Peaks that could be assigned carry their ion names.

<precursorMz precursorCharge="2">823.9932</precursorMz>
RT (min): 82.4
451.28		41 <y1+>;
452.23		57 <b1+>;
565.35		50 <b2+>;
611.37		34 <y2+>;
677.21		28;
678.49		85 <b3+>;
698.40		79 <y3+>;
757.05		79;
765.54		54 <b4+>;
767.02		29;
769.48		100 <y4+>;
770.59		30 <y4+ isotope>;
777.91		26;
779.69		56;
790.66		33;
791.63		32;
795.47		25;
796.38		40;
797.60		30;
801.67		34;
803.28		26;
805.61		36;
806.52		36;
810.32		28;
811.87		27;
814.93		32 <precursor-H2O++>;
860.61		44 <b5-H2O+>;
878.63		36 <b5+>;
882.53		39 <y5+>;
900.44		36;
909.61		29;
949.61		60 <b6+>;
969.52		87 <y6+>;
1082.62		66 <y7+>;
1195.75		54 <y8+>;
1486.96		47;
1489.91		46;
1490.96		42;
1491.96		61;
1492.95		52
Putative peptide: [+304.2071]-FILSLASC[+57.0215]K[+304.2071] (prob. 99%)
Modified residues: a TMTpro tag on the N-terminus, carbamidomethylation on C8 and a TMTpro tag on K9
Chemical formula: C63[13C]14H129N13[15N]4O19S
Theoretical neutral mass: 1645.9722 Da
Error: -0.2 ppm
Cleavages seen: 8 of 8
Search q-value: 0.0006
From protein: RNA cytidine acetyltransferase (NAT10, Q9H0A0)
Species: Homo sapiens
Precursor neutral mass: 1645.972 Da

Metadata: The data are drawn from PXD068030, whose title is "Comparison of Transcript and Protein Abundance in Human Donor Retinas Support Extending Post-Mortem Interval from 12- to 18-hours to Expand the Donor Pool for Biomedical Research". The sample under study is from Homo sapiens. Sample details: material: retina (macular punch inferior to fovea); mixed in multiplex: post-mortem interval 12 h and 18 h, 7 donors; fraction: high pH fraction 50% acetonitrile. Proteolysis was carried out with trypsin. Spectra were recorded on Orbitrap Eclipse using CID fragmentation. Fragment tolerance: 0.5 m/z.